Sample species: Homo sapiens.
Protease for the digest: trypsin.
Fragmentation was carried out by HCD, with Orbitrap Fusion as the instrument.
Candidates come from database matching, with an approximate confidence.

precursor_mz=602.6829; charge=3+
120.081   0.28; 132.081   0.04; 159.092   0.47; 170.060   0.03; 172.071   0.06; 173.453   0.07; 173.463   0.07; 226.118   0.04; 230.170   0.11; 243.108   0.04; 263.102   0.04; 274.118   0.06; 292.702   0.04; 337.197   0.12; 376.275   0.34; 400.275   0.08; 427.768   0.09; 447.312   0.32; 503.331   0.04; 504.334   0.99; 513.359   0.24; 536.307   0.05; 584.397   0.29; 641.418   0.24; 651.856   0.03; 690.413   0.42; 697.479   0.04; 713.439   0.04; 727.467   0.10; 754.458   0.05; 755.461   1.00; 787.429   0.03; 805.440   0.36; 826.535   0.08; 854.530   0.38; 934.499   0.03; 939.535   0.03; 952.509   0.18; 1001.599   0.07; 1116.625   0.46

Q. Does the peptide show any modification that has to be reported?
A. Yes. The peptide carries the following: a TMT 6/10/11-plex tag on the N-terminus and a TMT 6/10/11-plex tag on K13.

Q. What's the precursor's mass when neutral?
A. 1805.027 Da, which is the difference m/z − 1.00728 multiplied by 3.

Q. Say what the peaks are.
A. y1 376.275; y2 447.312; y3 504.334; y4 690.413; y5 805.440; y6 952.509; b2 400.275; b3 513.359; b4 584.397; b5 641.418; b6 755.461; b7 854.530; b8 1001.599; b9 1116.625; y4-17^2 337.197; y5-18 787.429; y6-18 934.499; a6 727.467; a7 826.535; internal GN 172.071; internal AGN 243.108; internal FD 263.102; imm(F) 120.081; imm(W) 159.092; intact tag 230.170

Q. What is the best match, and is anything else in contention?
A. (+229.16)-GLLAGNVFDWGAK(+229.16) - almost certain, 99%

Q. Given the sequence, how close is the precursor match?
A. Theory gives m/z 602.6820; the error is then +1.5 ppm.

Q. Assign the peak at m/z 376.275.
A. At m/z 376.275: y1, corresponding to the last residue (K), charge 1+.

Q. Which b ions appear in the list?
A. b2, b3, b4, b5, b6, b7, b8 and b9.

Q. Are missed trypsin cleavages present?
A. None were missed.